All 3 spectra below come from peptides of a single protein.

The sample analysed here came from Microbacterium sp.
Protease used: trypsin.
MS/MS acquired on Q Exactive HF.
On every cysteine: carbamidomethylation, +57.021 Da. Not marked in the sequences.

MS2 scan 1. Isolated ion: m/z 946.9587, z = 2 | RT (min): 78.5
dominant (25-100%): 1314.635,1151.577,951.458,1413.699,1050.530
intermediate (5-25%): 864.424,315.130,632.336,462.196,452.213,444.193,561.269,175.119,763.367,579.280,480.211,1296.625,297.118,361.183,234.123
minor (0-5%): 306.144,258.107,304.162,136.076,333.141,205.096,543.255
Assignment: SSTGFVYTVSTMGITGER (0.99)
Peaks accounted for:
136.08 imm(Y)
175.12 y1+
205.10 int. GF
258.11 b3-H2O+
304.16 y2+
306.14 int. TGF
315.13 b4-H2O+
333.14 b4+
361.18 y3+
452.21 a5+
462.20 b5-H2O+
480.21 b5+
561.27 b6-H2O+
579.28 b6+
632.34 y6+
864.42 y8+
951.46 y9+
1050.53 y10+
1151.58 y11+
1296.63 y12-H2O+
1314.64 y12+
1413.70 y13+

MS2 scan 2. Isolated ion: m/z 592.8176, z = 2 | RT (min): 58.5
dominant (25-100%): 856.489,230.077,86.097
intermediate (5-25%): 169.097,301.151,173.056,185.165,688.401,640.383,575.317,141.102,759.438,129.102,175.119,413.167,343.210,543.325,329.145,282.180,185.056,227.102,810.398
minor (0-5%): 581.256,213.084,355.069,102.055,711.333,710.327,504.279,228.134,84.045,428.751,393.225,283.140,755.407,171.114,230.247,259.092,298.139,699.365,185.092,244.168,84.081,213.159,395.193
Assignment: DGGVPALAEVTR (0.99)
Peaks accounted for:
84.05 imm(E-H2O)
86.10 imm(L/I)
102.06 imm(E)
141.10 int. PA-CO
169.10 int. PA
173.06 b2+
175.12 y1+
230.08 b3+
282.18 int. PAL
301.15 a4+
329.15 b4+
428.75 y8++
504.28 y4+
575.32 y5+
688.40 y6+
759.44 y7+
810.40 b9+
856.49 y8+

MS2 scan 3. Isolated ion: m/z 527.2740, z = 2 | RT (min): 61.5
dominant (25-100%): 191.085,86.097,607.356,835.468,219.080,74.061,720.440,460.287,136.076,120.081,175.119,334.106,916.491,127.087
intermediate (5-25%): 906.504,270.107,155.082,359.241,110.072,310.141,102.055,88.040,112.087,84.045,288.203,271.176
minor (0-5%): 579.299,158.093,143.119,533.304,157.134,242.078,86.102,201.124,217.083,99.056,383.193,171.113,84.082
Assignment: M(ox)ADLFTAIR (0.99)
Peaks accounted for:
74.06 imm(T)
86.10 imm(L/I)
88.04 imm(D)
112.09 imm(R-NH3)
120.08 imm(F)
155.08 b2-CH4SO+
158.09 y1-NH3+
175.12 y1+
191.09 a2+
219.08 b2+
270.11 b3-CH4SO+
271.18 y2-NH3+
288.20 y2+
334.11 b3+
359.24 y3+
383.19 b4-CH4SO+
460.29 y4+
607.36 y5+
720.44 y6+
835.47 y7+
906.50 y8+

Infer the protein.
Tryptophan synthase alpha chain (trpA, A0AAJ5VEB7, Microbacterium maritypicum).

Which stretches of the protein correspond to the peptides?
MADLFTAIR (78-86), SSTGFVYTVSTMGITGER (168-185), DGGVPALAEVTR (241-252).

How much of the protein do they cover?
Together they cover 39 out of 267 residues (15%).